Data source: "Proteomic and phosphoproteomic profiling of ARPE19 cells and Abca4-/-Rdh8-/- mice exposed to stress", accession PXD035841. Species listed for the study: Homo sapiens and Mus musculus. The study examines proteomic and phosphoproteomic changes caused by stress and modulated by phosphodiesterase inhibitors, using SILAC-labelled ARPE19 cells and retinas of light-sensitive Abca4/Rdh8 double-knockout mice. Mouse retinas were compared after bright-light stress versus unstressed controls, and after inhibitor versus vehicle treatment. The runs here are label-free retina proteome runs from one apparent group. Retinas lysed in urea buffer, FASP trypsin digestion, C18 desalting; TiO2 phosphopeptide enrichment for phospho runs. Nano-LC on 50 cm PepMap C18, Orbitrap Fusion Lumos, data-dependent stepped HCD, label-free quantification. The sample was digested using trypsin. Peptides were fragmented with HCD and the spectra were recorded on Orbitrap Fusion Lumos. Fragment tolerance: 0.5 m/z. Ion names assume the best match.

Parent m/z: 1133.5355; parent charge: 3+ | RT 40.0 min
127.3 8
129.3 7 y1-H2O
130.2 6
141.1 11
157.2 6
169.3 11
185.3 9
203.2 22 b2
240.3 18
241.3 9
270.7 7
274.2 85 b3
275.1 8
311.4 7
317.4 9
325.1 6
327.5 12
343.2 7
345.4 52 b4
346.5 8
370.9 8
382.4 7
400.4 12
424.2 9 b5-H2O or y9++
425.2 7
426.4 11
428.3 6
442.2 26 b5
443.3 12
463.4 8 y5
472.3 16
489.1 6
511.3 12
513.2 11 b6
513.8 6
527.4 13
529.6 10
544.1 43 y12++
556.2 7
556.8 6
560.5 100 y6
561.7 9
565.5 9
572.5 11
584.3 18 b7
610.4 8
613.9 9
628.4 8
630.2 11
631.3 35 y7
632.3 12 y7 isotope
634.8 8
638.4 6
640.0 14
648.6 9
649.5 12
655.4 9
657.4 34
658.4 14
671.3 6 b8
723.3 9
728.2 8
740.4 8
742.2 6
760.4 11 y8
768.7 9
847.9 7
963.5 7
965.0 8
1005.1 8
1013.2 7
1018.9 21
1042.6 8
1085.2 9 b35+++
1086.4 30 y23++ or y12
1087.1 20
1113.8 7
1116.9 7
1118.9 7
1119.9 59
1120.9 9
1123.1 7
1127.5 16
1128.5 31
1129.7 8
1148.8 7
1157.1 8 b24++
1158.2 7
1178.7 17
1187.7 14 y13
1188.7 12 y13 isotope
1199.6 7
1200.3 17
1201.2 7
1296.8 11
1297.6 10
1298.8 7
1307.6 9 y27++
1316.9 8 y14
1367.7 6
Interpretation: SDAAPAASDSK(+43.01)PSSAEPAPSSKETPAASEAPSSAAK
P(correct): 0.50
Could also be: SDAAPAASDSKPSSAEPAPSSK(+43.01)ETPAASEAPSSAAK (confidence 0.25)